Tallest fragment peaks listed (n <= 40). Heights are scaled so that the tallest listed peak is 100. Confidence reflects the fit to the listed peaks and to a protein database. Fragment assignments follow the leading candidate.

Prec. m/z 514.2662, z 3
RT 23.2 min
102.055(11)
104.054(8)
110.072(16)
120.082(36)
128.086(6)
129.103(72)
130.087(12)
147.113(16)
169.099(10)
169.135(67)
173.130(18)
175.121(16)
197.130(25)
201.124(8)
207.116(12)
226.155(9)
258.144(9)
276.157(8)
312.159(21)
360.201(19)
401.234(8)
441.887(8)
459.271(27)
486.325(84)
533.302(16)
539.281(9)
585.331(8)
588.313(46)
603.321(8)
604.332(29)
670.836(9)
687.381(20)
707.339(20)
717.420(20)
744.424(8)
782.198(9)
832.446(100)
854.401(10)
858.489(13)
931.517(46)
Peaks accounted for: 175.12: y1, 360.20: y3, 459.27: y4, 588.31: y5, 687.38: y6, 169.10: b2, 707.34: b8, 854.40: b9, 102.06: imm. E, 120.08: imm. F
Match: APAPDAPSFVEVGQR (confident, 99%)
Modified residues: none
Precursor error: +5.6 ppm
Intensity explained: 24%
Bond coverage: 7 of 14
Source protein: Acetyl-CoA carboxylase (DEACI_2500, A0A8S0WGS3)
Location: 565-579
Measured neutral mass: 1539.777 Da
Order not fixed by the main ion series: A1-P2, A3-S8, G13-Q14

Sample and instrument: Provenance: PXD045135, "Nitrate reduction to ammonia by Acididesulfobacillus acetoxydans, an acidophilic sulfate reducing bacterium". The origin of the sample is Acididesulfobacillus acetoxydans. Cells sonicated, proteins reduced, alkylated, captured by protein aggregation capture, trypsin digested, C8 cleanup; nanoLC EASY-nLC1000 C18 50 min gradient, Orbitrap Exploris 480 DDA, MaxQuant LFQ. Sample conditions: strain: DSM 29876; material: cells; medium: anoxic basal medium with glycerol and yeast extract; time: mid-exponential phase; treatment: sulfate as electron acceptor (20 mM sulfate). The enzyme used for digestion was trypsin. Acquisition: HCD on Orbitrap Exploris 480.